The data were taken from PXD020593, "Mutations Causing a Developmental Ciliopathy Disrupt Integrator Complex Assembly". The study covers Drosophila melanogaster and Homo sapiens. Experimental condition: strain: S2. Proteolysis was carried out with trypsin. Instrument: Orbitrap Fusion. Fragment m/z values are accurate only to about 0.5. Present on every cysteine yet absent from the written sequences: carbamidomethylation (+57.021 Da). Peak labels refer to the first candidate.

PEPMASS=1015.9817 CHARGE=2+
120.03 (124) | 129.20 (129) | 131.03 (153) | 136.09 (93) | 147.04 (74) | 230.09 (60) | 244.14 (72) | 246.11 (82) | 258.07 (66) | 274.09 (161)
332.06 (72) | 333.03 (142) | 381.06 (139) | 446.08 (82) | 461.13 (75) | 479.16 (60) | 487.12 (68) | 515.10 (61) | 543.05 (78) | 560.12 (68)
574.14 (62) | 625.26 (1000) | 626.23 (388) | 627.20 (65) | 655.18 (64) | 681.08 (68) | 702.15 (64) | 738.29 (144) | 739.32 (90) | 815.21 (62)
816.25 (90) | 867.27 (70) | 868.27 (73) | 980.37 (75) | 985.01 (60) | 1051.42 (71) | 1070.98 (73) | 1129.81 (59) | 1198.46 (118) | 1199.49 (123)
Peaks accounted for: immonium F = 120.03; y1 = 147.04; a2 = 246.11; b2 = 274.09; y3 = 381.06; b4 = 446.08; b5-NH3 = 543.05; b5 = 560.12; y5 = 625.26; y5 isotope = 626.23; y6 = 738.29; y6 isotope = 739.32; b8-H2O = 815.21; b8-NH3 = 816.25; y7 = 867.27; y8 = 980.37; b10 = 1051.42; y10 = 1198.46
Candidate: LCGDNSSVSMIEIPFSFK, probability 0.99
Modified residues: only the fixed ones
Calculated monoisotopic mass: 2029.9489 Da
Error: -0.0 ppm
Explained intensity: 62%
Source protein: DNA-directed RNA polymerase I subunit RPA2 (Polr1B, P20028)